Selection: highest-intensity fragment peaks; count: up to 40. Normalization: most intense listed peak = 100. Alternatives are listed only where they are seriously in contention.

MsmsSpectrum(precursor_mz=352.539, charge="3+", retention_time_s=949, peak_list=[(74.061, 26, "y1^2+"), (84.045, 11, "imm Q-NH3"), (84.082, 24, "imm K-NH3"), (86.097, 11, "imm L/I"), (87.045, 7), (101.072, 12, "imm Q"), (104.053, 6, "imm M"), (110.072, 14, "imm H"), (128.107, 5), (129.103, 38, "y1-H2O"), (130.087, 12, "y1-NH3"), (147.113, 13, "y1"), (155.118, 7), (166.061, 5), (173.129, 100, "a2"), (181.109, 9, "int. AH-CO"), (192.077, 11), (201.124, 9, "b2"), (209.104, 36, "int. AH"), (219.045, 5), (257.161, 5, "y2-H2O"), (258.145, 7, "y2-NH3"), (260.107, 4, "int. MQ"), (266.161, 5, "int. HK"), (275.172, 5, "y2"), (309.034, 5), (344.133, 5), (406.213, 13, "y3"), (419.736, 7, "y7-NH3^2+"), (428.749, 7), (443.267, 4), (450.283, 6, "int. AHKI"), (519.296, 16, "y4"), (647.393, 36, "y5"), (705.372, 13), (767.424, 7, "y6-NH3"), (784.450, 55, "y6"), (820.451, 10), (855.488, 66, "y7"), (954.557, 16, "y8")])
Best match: TVAHKIMQK
Conf.: 0.99
Competing matches: none
Theoretical neutral mass: 1054.5957 Da
Matched intensity: 87%
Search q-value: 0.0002

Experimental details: Taxonomy: Homo sapiens. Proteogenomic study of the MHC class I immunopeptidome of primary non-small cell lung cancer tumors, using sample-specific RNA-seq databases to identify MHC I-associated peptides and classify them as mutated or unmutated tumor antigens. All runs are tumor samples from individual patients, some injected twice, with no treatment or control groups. Recorded for this sample: material: lung tumor tissue; clinical group: non-small cell lung carcinoma; extract: MHC class I immunoprecipitation (W6/32), eluted peptides. Protease: none. The mass spectrometer used for acquisition was orbitrap.